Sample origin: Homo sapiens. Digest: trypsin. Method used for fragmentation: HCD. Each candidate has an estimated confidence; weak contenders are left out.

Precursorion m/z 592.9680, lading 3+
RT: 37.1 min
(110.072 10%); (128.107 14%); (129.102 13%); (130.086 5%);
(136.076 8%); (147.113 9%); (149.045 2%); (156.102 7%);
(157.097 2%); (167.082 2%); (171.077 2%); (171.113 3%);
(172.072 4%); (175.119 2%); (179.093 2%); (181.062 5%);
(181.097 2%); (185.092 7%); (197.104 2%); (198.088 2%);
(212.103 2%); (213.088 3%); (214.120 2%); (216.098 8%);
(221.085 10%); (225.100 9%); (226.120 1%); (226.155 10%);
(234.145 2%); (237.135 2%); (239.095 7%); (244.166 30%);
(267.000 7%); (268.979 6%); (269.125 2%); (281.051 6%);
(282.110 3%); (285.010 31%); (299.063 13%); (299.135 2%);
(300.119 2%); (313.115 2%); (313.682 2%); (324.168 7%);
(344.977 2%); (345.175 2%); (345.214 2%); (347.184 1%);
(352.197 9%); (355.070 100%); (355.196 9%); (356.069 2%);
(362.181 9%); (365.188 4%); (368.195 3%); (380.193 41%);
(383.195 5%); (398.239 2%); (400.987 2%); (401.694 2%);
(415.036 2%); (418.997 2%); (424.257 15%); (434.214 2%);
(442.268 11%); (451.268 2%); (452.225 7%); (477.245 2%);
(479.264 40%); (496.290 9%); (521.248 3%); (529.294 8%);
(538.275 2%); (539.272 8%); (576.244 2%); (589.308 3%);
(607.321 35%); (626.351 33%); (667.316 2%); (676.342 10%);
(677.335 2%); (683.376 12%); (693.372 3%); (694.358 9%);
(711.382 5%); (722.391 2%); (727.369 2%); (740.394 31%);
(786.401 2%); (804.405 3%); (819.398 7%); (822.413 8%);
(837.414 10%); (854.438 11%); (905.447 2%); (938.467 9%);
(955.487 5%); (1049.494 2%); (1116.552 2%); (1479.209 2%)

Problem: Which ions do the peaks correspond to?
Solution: y1 +K = 147.113, y2 +P = 244.166, y3 +T = 345.214, y4 +P = 442.268, y5 +S = 529.294, y6 +P = 626.351, y6(2+) = 313.682, y7 +G = 683.376, y8 +G = 740.394, y9 +N = 854.438, y10 +T = 955.487, b1 +[Acetyl]-L = 156.102, b3 +SH = 380.193, b4 +V = 479.264, b5 +Q = 607.321, b6 +S = 694.358, b7 +Q = 822.413, y1-18 = 129.102, y1-17 = 130.086, y2-18 = 226.155, y4-18 = 424.257, y8-18 = 722.391, y9-17 = 837.414, y10-17 = 938.467, b3-18 = 362.181, b5-18 = 589.308, b6-18 = 676.342, b7-18 = 804.405, b8-18 = 905.447, a1 = 128.107, a3 = 352.197, a4 = 451.268, int(PS-28) = 157.097, int(PS-18) = 167.082, int(NG) = 172.072, int(PS) = 185.092, int(SH-28) = 197.104, int(QS-18) = 198.088, int(GGP) = 212.103, int(QS) = 216.098, int(SH) = 225.100, int(HV) = 237.135, int(GGPS) = 299.135, int(SHV) = 324.168, int(PSPT) = 383.195, int(SHVQ) = 452.225, immonium H = 110.072

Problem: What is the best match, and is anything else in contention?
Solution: [Acetyl]-LSHVQSQTNGGPSPTPK
Match confidence: 0.99

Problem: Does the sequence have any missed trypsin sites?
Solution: The peptide contains none.